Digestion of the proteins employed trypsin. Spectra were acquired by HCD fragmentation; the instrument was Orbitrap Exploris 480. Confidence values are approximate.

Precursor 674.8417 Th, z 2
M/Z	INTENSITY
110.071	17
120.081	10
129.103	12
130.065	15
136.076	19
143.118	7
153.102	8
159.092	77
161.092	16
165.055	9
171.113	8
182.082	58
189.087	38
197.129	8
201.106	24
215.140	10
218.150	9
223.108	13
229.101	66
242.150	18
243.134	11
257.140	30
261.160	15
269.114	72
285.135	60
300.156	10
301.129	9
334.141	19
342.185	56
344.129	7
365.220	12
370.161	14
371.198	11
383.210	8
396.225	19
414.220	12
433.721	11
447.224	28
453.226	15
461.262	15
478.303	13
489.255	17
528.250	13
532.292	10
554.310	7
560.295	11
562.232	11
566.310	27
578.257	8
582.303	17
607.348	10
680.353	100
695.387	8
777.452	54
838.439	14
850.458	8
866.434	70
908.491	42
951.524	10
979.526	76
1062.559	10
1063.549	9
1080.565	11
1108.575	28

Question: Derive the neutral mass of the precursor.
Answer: 1347.669 Da, where the mass equals 2 times (m/z − 1.00728).

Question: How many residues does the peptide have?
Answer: A total of 11 residues.

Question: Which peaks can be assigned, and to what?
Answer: 680.353 (b6); 159.092 (Imm-W); 269.114 (y2); 866.434 (b7); 285.135 (b2); 182.082 (y1); 189.087 (TS internal); 257.140 (a2); 566.310 (b5); 396.225 (PAIN internal); 136.076 (Imm-Y); 110.071 (Imm-H); 582.303 (PAINW internal); 161.092 (TS-CO internal); 453.226 (b4); 838.439 (a7); 370.161 (y3); 433.721 (b7++); 1080.565 (b9); 1062.559 (b9-H2O); 215.140 (LT internal); 120.081 (Imm-F); 301.129 (NW internal); 197.129 (LT-H2O internal); 695.387 (PAINWL internal)

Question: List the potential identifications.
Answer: HFPAINWLTSY [99%]

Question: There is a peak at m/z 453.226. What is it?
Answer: At m/z 453.226 the ion is b4, which denotes the first 4 residues (HFPA), charge 1+.

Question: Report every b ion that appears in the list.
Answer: b2, b4, b5, b6, b7 and b9.